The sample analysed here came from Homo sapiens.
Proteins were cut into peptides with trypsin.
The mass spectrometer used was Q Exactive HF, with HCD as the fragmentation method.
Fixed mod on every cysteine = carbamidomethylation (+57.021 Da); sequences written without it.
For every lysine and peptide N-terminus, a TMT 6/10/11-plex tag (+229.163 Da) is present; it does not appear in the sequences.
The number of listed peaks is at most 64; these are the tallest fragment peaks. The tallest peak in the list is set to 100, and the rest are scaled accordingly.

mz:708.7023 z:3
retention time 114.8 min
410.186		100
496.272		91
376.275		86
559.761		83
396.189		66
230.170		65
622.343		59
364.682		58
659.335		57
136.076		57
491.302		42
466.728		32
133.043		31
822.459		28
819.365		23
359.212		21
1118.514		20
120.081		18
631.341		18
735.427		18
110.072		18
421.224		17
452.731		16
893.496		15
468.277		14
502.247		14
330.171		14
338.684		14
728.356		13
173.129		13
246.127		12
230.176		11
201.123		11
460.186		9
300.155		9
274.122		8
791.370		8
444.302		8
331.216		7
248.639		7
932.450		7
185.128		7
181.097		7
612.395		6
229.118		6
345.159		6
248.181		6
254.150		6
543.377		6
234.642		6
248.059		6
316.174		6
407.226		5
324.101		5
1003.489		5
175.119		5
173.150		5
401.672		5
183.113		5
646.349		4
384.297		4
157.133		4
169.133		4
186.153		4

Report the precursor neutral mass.
Neutral mass = 3 × (m/z − 1.00728) = 2123.085 Da.

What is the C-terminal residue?
Lysine, written K.

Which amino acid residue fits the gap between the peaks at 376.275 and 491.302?
That is a gap of 115.027, so it matches aspartate (D) (residue mass 115.027).

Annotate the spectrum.
376.275	y1
491.302	y2
622.343	y3
735.427	y4
822.459	y5
893.496	y6
359.212	b1
496.272	b2
248.639	b2++
659.335	b3
330.171	b3++
819.365	b4
410.186	b4++
932.450	b5
466.728	b5++
1003.489	b6
502.247	b6++
1118.514	b7
559.761	b7++
331.216	a1
468.277	a2
631.341	a3
791.370	a4
157.133	int. LA-CO
173.129	int. SL-CO
183.113	int. SL-H2O
185.128	int. LA
201.123	int. SL
229.118	int. DL
246.127	int. CL-CO
274.122	int. CL
300.155	int. LAD
324.101	int. YC
345.159	int. CLA
460.186	int. CLAD
110.072	imm(H)
133.043	imm(C(cam))
136.076	imm(Y)
230.170	tag ion

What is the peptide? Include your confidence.
EHYCLADLASLMDK
Match probability: 0.99

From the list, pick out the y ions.
y1, y2, y3, y4, y5 and y6.